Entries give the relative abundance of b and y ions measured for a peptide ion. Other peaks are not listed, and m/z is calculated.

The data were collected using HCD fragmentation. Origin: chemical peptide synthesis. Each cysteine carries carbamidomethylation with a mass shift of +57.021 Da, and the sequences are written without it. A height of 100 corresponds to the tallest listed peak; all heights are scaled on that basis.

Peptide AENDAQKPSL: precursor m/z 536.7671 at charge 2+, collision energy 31
<pre>
132.1019|13 y1
201.0870|100 b2
219.1339|15 y2
315.1299|28 b3
316.1867|87 y3
322.1923|1 y6++
430.1569|21 b4
436.7273|5 y8++
444.2816|84 y4
501.1940|11 b5
572.3402|37 y5
629.2526|8 b6
643.3774|57 y6
757.3475|3 b7
758.4043|36 y7
872.4472|71 y8
941.4323|4 b9
1001.4898|1 y9
</pre>

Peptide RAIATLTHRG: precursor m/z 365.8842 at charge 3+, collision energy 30
<pre>
185.1033|11 y3++
228.1455|7 b2
232.1404|8 y2
235.6271|13 y4++
257.1608|1 b5++
292.1692|4 y5++
341.2296|31 b3
342.6930|1 y6++
369.1993|41 y3
412.2667|51 b4
470.2470|100 y4
513.3143|51 b5
583.3311|29 y5
626.3984|10 b6
684.3787|8 y6
755.4158|2 y7
</pre>

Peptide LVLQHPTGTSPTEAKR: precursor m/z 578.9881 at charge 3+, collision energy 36
<pre>
175.1190|30 y1
213.1598|34 b2
303.2139|3 y2
351.2007|31 y6++
374.2510|22 y3
394.7167|4 y7++
503.2936|19 y4
572.8015|21 y11++
591.3613|10 b5
604.3413|32 y5
641.3309|29 y12++
701.3940|60 y6
761.9023|13 y14++
788.4261|16 y7
811.4365|9 y15++
889.4738|3 y8
946.4952|24 y9
1047.5430|21 y10
1144.5957|100 y11
1281.6545|8 y12
</pre>